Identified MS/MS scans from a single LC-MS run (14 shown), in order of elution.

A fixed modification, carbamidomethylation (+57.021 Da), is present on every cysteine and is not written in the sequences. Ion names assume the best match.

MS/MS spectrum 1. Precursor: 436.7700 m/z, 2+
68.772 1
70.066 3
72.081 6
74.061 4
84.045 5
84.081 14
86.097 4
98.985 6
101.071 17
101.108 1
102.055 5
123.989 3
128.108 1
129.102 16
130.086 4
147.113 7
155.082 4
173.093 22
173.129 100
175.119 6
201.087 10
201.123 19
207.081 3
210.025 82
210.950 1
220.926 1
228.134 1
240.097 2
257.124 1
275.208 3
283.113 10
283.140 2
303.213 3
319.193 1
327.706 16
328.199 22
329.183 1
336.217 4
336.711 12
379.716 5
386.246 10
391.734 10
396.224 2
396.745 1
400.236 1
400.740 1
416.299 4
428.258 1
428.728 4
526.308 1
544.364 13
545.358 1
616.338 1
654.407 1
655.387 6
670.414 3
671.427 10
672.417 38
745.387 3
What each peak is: 147.113 -> y1 +K; 303.213 -> y2 +R; 416.299 -> y3 +L; 672.417 -> y5 +QQ; 336.711 -> y5²⁺; 386.246 -> y6²⁺ +V; 201.123 -> b2 +TV; 329.183 -> b3 +Q; 129.102 -> y1-H2O; 130.086 -> y1-NH3; 655.387 -> y5-NH3; 328.199 -> y5-NH3²⁺; 74.061 -> a1; 173.129 -> a2; 428.258 -> p-NH3²⁺; 228.134 -> VQ internal; 257.124 -> QQ internal; 526.308 -> QQLR internal; 72.081 -> V immonium; 84.045 -> Q-NH3 immonium; 84.081 -> K-NH3 immonium; 86.097 -> L/I immonium; 101.071 -> Q immonium; 101.108 -> K immonium
Suggested sequence: TVQQLRK (99%)
Error: +1.7 ppm | Neutral mass: 871.525 Da

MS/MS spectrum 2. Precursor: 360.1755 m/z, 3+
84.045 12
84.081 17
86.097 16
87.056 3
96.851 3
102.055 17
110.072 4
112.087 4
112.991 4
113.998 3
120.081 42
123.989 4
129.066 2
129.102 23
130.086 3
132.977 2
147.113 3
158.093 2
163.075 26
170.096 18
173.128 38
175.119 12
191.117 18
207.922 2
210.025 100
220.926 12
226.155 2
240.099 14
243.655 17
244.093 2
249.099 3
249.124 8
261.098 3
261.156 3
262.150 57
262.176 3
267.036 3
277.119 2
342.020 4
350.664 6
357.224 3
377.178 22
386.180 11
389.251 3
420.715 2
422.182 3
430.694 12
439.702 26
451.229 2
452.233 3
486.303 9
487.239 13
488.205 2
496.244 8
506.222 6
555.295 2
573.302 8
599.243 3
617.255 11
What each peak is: 175.119 -> y1 +R; 262.150 -> y2 +S; 377.178 -> y3 +D; 506.222 -> y4 +E; 439.702 -> y7²⁺ +RES; 496.244 -> y8²⁺ +L; 357.224 -> b3 +SLR; 573.302 -> b5 +ES; 158.093 -> y1-NH3; 488.205 -> y4-H2O; 430.694 -> y7-H2O²⁺; 487.239 -> y8-H2O²⁺; 173.128 -> a2; 84.045 -> E-H2O immonium; 86.097 -> L/I immonium; 102.055 -> E immonium; 112.087 -> R-NH3 immonium
Suggested sequence: SLRESEDSR (99%)
Error: -0.4 ppm | Neutral mass: 1077.505 Da

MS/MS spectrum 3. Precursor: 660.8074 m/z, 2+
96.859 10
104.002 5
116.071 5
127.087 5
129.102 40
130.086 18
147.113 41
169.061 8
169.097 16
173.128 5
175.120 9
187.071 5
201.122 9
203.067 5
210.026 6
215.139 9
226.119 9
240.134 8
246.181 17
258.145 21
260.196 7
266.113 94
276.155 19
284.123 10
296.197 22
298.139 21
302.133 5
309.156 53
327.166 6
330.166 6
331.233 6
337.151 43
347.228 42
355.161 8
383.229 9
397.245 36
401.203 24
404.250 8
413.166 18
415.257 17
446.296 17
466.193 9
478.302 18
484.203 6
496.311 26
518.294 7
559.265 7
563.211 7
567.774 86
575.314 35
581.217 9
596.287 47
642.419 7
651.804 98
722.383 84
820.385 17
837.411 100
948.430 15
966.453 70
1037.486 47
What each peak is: 147.113 -> y1 +K; 276.155 -> y2 +E; 404.250 -> y3 +K; 518.294 -> y4 +N; 575.314 -> y5 +G; 722.383 -> y6 +F; 837.411 -> y7 +D; 966.453 -> y8 +E; 1037.486 -> y9 +A; 567.774 -> y10²⁺ +P; 596.287 -> y11²⁺ +G; 187.071 -> b2 +EG; 284.123 -> b3 +P; 355.161 -> b4 +A; 484.203 -> b5 +E; 129.102 -> y1-H2O; 130.086 -> y1-NH3; 258.145 -> y2-H2O; 820.385 -> y7-NH3; 559.265 -> y10-NH3²⁺; 169.061 -> b2-H2O; 266.113 -> b3-H2O; 337.151 -> b4-H2O; 466.193 -> b5-H2O; 581.217 -> b6-H2O; 327.166 -> a4; 651.804 -> p-H2O²⁺; 169.097 -> PA internal; 226.119 -> GPA internal; 298.139 -> PAE internal; 413.166 -> PAED internal
Suggested sequence: EGPAEDFGNKEK (99%)
Error: +0.7 ppm | Neutral mass: 1319.600 Da

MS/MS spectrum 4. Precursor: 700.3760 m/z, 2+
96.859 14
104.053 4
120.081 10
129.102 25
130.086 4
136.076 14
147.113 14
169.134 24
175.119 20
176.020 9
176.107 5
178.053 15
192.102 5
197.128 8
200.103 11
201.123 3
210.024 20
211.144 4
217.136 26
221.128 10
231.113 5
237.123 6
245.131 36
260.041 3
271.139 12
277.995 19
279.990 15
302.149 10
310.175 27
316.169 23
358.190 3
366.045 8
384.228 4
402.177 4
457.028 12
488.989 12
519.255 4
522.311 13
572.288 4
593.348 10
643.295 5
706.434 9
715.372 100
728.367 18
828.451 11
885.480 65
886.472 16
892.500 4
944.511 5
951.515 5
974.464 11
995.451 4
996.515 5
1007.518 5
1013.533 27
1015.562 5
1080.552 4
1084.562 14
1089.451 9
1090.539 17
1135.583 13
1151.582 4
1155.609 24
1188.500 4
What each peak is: 175.119 -> y1 +R; 519.255 -> y4 +SQE; 715.372 -> y6 +PV; 358.190 -> y6²⁺; 828.451 -> y7 +L; 885.480 -> y8 +G; 1013.533 -> y9 +Q; 1084.562 -> y10 +A; 1155.609 -> y11 +A; 245.131 -> b2 +LM; 316.169 -> b3 +A; 572.288 -> b6 +AQG; 996.515 -> y9-NH3; 217.136 -> a2; 169.134 -> PV-CO internal; 197.128 -> PV internal; 200.103 -> AQ internal; 211.144 -> LP internal; 271.139 -> AAQ internal; 402.177 -> MAAQ internal; 104.053 -> M immonium
Suggested sequence: LMAAQGLPVSQER (90%)
Error: +6.1 ppm | Neutral mass: 1398.737 Da

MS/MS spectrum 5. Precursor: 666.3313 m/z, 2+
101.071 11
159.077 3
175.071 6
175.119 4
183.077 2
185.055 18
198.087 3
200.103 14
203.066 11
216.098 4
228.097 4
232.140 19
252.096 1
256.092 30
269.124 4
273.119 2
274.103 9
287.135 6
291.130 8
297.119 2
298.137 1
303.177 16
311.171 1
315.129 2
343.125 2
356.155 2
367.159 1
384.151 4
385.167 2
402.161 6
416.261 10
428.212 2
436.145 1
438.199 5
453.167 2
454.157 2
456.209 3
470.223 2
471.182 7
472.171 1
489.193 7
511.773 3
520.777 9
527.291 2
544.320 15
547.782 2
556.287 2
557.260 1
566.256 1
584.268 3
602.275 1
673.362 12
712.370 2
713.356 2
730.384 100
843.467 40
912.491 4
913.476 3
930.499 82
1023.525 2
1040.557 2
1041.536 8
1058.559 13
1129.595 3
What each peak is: 175.119 -> y1 +R; 232.140 -> y2 +G; 303.177 -> y3 +A; 416.261 -> y4 +L; 544.320 -> y5 +Q; 673.362 -> y6 +E; 730.384 -> y7 +G; 843.467 -> y8 +L; 930.499 -> y9 +S; 1058.559 -> y10 +Q; 1129.595 -> y11 +A; 203.066 -> b2 +DS; 274.103 -> b3 +A; 402.161 -> b4 +Q; 489.193 -> b5 +S; 602.275 -> b6 +L; 527.291 -> y5-NH3; 712.370 -> y7-H2O; 713.356 -> y7-NH3; 912.491 -> y9-H2O; 913.476 -> y9-NH3; 1041.536 -> y10-NH3; 520.777 -> y10-H2O²⁺; 185.055 -> b2-H2O; 256.092 -> b3-H2O; 384.151 -> b4-H2O; 471.182 -> b5-H2O; 472.171 -> b5-NH3; 584.268 -> b6-H2O; 175.071 -> a2; 159.077 -> SA internal; 198.087 -> QS-H2O internal; 200.103 -> AQ internal; 216.098 -> QS internal; 269.124 -> SAQ-H2O internal; 287.135 -> SAQ internal; 297.119 -> GEQ-H2O internal; 315.129 -> GEQ internal; 428.212 -> LGEQ internal; 101.071 -> Q immonium
Suggested sequence: DSAQSLGEQLAGR (99%)
Error: +0.3 ppm | Neutral mass: 1330.648 Da

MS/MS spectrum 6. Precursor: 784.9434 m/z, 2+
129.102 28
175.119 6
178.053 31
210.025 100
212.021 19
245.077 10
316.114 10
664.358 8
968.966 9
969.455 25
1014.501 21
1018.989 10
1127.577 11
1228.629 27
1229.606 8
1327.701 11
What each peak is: 175.119 -> y1 +R; 1014.501 -> y10; 1127.577 -> y11 +L; 1228.629 -> y12 +T; 1327.701 -> y13 +V; 664.358 -> y13²⁺
Suggested sequence: KIVTLDASHASLASR (90%)
Error: +2.6 ppm | Neutral mass: 1567.872 Da

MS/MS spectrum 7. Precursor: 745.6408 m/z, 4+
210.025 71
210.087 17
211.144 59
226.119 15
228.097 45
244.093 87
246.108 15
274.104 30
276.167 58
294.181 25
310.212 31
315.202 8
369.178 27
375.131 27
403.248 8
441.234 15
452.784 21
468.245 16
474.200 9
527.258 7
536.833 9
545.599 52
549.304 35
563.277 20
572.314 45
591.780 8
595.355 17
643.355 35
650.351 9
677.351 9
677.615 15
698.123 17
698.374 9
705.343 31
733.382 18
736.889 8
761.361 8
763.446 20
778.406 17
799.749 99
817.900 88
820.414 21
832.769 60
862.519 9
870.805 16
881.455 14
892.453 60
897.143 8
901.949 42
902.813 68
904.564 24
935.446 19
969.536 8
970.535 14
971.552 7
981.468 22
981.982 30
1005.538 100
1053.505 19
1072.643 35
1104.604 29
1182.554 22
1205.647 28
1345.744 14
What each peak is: 572.314 -> y5; 643.355 -> y6 +A; 881.455 -> y8 +HT; 441.234 -> y8²⁺; 1053.505 -> y10 +GD; 527.258 -> y10²⁺; 1182.554 -> y11 +E; 591.780 -> y11²⁺; 705.343 -> y14²⁺ +GAV; 817.900 -> y16²⁺ +PQ; 545.599 -> y16³⁺; 901.949 -> y18²⁺ +PA; 799.749 -> y23³⁺; 832.769 -> y24³⁺ +V; 902.813 -> y26³⁺ +PI; 274.104 -> b3 +DGT; 1345.744 -> b13; 246.108 -> a3; 310.212 -> PIV internal; 595.355 -> PIREV internal
Suggested sequence: DGTPIVPIREVPAPQGAVEGDHTAPTQAR (90%)
Error: +4.4 ppm | Neutral mass: 2978.534 Da
Likely co-fragmented peptide: EGVTVLNQTPSAFK (2+), giving 294.181 -> y2; 549.304 -> y5; 650.351 -> y6; 778.406 -> y7; 892.453 -> y8; 1005.538 -> y9; 1104.604 -> y10; 1205.647 -> y11

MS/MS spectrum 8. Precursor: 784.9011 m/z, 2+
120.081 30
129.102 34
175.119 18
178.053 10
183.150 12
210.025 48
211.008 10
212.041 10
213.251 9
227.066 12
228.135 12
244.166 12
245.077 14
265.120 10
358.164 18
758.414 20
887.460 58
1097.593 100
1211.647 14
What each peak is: 175.119 -> y1 +R; 758.414 -> y7; 887.460 -> y8 +E; 1097.593 -> y10 +PI; 1211.647 -> y11 +N; 245.077 -> b2 +ED; 358.164 -> b3 +L; 227.066 -> b2-H2O; 228.135 -> LN internal
Suggested sequence: EDLNPIEEAAALQR (90%)
Error: +2.2 ppm | Neutral mass: 1567.788 Da

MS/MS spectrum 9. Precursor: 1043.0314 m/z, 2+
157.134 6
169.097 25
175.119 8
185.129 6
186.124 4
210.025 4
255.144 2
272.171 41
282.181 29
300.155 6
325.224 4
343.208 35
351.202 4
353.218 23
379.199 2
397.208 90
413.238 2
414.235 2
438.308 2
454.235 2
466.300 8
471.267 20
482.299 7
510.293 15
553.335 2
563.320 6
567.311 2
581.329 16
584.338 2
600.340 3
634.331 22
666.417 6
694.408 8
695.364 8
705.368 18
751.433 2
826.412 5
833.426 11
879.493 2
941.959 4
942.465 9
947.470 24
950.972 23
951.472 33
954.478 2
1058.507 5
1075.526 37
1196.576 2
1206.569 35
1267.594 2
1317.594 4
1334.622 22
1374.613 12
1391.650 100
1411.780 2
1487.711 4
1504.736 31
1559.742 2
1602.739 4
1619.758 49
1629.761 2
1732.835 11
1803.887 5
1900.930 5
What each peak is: 175.119 -> y1 +R; 272.171 -> y2 +P; 343.208 -> y3 +A; 471.267 -> y4 +Q; 634.331 -> y5 +Y; 705.368 -> y6 +A; 833.426 -> y7 +Q; 947.470 -> y8 +N; 1075.526 -> y9 +Q; 1206.569 -> y10 +M; 1334.622 -> y11 +Q; 1391.650 -> y12 +G; 1504.736 -> y13 +I; 1619.758 -> y14 +D; 1732.835 -> y15 +L; 1803.887 -> y16 +A; 1900.930 -> y17 +P; 950.972 -> y17²⁺; 185.129 -> b2 +AL; 282.181 -> b3 +P; 353.218 -> b4 +A; 466.300 -> b5 +L; 581.329 -> b6 +D; 694.408 -> b7 +I; 751.433 -> b8 +G; 879.493 -> b9 +Q; 255.144 -> y2-NH3; 1058.507 -> y9-NH3; 1317.594 -> y11-NH3; 1374.613 -> y12-NH3; 1487.711 -> y13-NH3; 1602.739 -> y14-NH3; 941.959 -> y17-H2O²⁺; 942.465 -> y17-NH3²⁺; 563.320 -> b6-H2O; 157.134 -> a2; 325.224 -> a4; 438.308 -> a5; 553.335 -> a6; 666.417 -> a7; 169.097 -> PA internal; 300.155 -> ALD internal; 397.208 -> PALD internal; 413.238 -> ALDI internal; 510.293 -> PALDI internal; 567.311 -> PALDIG internal; 951.472 -> y17²⁺ M+1
Suggested sequence: ALPALDIGQMQNQAYQAPR (99%)
Error: +0.5 ppm | Neutral mass: 2084.048 Da

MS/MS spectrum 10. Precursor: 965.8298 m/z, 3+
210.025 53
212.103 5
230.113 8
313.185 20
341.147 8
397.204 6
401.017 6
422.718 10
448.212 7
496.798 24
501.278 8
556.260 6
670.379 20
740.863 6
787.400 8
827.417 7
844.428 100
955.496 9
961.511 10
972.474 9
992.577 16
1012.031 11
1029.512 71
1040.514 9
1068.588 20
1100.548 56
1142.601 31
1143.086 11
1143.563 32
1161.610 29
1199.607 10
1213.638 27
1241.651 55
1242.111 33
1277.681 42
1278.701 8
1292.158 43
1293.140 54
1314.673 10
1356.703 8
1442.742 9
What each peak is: 448.212 -> y4; 844.428 -> y7 +PWL; 422.718 -> y7²⁺; 972.474 -> y8 +Q; 1029.512 -> y9 +G; 1100.548 -> y10 +A; 1213.638 -> y11 +L; 1314.673 -> y12 +T; 1442.742 -> y13 +Q; 955.496 -> y17²⁺; 1012.031 -> y18²⁺ +L; 1068.588 -> y19²⁺ +L; 1161.610 -> y21²⁺ +GE; 1292.158 -> y23²⁺ +TC; 313.185 -> b3 +ALQ; 1142.601 -> b10; 1241.651 -> b11 +V; 827.417 -> y7-NH3; 397.204 -> b4-NH3; 556.260 -> b5-H2O; 212.103 -> QT-H2O internal; 230.113 -> QT internal; 341.147 -> PDQ internal
Suggested sequence: ALQTCGELLRVPDQTLAGQPWLSGER (99%)
Error: -1.1 ppm | Neutral mass: 2894.468 Da

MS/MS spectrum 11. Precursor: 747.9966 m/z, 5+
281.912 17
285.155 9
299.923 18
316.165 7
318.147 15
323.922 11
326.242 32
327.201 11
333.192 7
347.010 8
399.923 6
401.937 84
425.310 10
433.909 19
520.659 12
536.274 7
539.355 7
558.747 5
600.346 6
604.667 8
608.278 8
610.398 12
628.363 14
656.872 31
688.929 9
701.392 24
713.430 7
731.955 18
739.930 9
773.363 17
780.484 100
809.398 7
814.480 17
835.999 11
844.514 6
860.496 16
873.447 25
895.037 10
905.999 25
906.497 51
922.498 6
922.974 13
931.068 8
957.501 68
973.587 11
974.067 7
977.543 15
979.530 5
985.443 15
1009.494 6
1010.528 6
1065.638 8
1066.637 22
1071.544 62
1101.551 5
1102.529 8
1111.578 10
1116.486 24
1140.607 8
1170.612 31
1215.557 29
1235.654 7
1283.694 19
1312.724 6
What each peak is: 610.398 -> y5; 731.955 -> y14²⁺; 780.484 -> y15²⁺ +P; 520.659 -> y15³⁺; 844.514 -> y16²⁺ +Q; 895.037 -> y17²⁺ +T; 974.067 -> y19²⁺ +SA; 773.363 -> b7; 985.443 -> b9 +PD; 1116.486 -> b10 +M; 558.747 -> b10²⁺; 1215.557 -> b11 +V; 608.278 -> b11²⁺; 835.999 -> y16-NH3²⁺
Suggested sequence: KDGETELPDMVISGESTSATQPPGVTTLGKVPLKPR (90%)
Error: +1.8 ppm | Neutral mass: 3734.947 Da

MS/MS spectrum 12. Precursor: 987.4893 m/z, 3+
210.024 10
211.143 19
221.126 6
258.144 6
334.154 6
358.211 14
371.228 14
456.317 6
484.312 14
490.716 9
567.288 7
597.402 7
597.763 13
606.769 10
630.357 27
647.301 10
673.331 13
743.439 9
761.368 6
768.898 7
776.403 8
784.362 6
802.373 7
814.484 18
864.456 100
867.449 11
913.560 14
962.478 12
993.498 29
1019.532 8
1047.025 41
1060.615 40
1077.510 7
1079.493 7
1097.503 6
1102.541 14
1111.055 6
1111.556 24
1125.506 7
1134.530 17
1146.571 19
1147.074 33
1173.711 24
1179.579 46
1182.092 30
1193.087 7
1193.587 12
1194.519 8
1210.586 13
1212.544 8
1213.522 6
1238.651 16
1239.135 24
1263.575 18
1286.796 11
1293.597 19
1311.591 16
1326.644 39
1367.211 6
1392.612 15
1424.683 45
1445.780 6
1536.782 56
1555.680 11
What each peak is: 567.288 -> y4; 864.456 -> y7 +PSI; 993.498 -> y8 +E; 1179.579 -> y9 +W; 1326.644 -> y10 +F; 1536.782 -> y12 +PI; 768.898 -> y12²⁺; 1125.506 -> b10; 606.769 -> b11²⁺ +S; 1311.591 -> b12 +V; 1424.683 -> b13 +L; 761.368 -> b14²⁺ +P; 1194.519 -> b11-H2O; 597.763 -> b11-H2O²⁺; 1293.597 -> b12-H2O; 647.301 -> b12-H2O²⁺; 1097.503 -> a10; 358.211 -> PIF internal; 673.331 -> PIFWE internal
Suggested sequence: VDPTVSHCTQSVLPIFWEPSIYQTR (90%)
Error: -2.6 ppm | Neutral mass: 2959.446 Da

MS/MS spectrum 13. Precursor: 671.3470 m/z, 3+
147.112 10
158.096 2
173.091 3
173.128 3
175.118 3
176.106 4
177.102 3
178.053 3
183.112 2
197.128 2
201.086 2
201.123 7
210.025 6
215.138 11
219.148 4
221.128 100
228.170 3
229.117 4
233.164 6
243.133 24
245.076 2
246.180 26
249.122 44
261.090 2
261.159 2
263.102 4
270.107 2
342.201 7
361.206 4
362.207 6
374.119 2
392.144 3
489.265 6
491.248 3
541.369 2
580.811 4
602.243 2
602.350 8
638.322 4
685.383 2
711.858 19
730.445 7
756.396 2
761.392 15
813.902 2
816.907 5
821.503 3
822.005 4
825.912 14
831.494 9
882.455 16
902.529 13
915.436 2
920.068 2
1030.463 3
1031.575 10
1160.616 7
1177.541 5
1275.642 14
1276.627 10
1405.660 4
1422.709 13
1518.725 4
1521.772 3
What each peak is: 147.112 -> y1 +K; 246.180 -> y2 +V; 361.206 -> y3 +D; 489.265 -> y4 +Q; 602.350 -> y5 +L; 730.445 -> y6 +K; 831.494 -> y7 +T; 902.529 -> y8 +A; 1031.575 -> y9 +E; 1160.616 -> y10 +E; 580.811 -> y10²⁺; 1275.642 -> y11 +D; 638.322 -> y11²⁺; 1422.709 -> y12 +F; 711.858 -> y12²⁺; 1521.772 -> y13 +V; 761.392 -> y13²⁺; 825.912 -> y14²⁺ +E; 882.455 -> y15²⁺ +I; 249.122 -> b2 +TF; 362.207 -> b3 +I; 491.248 -> b4 +E; 228.170 -> y2-H2O; 816.907 -> y14-H2O²⁺; 221.128 -> a2; 173.091 -> AT internal; 201.086 -> EA internal; 201.123 -> EV-CO internal; 215.138 -> IE-CO internal; 229.117 -> EV internal; 233.164 -> FI-CO internal; 243.133 -> IE internal; 245.076 -> DE internal; 261.159 -> FI internal; 263.102 -> FD internal; 342.201 -> IEV internal; 374.119 -> DEE internal; 392.144 -> FDE internal
Suggested sequence: TFIEVFDEEATKLQDVK (99%)
Error: +2.1 ppm | Neutral mass: 2011.019 Da

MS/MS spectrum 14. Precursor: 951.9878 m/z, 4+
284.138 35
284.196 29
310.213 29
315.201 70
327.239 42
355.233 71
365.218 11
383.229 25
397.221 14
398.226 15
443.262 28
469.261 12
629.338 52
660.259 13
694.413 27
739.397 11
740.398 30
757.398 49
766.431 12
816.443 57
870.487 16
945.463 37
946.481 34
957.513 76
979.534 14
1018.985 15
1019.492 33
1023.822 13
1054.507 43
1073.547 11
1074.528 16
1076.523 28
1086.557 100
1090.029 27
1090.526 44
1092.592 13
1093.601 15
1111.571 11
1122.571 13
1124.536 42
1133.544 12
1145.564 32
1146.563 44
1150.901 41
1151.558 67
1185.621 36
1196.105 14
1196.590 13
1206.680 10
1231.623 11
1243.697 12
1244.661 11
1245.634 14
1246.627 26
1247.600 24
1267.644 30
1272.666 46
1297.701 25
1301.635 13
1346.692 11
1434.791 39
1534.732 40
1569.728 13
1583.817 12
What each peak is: 315.201 -> y3 +APK; 443.262 -> y4 +Q; 629.338 -> y5 +W; 757.398 -> y6 +Q; 870.487 -> y7 +L; 957.513 -> y8 +S; 1086.557 -> y9 +E; 1185.621 -> y10 +V; 1272.666 -> y11 +S; 945.463 -> y17²⁺; 1534.732 -> y27²⁺; 1150.901 -> y31³⁺; 355.233 -> b4; 1122.571 -> b21²⁺; 1196.105 -> b22²⁺ +F; 1231.623 -> b23²⁺ +A; 1301.635 -> b25-H2O²⁺; 327.239 -> a4; 284.196 -> VAL internal; 310.213 -> LPV internal; 383.229 -> PVSV internal
Suggested sequence: AVALPVSVPSHCELMRPAAEQFAASVESLQWQAPK (90%)
Error: +2.5 ppm | Neutral mass: 3803.922 Da
Likely co-fragmented peptide: DLDKLLAQETGLPVIVAEEPLTCVAR (3+), giving 816.443 -> y7; 1074.528 -> y9; 1145.564 -> y10; 1297.701 -> b12

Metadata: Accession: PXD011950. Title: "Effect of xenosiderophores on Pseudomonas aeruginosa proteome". The biological material was derived from Pseudomonas aeruginosa PAO1. Recorded for this sample: strain: PAO1; material: cell lysate; medium: iron-starvation medium. Digested with trypsin. Acquisition instrument: Q Exactive.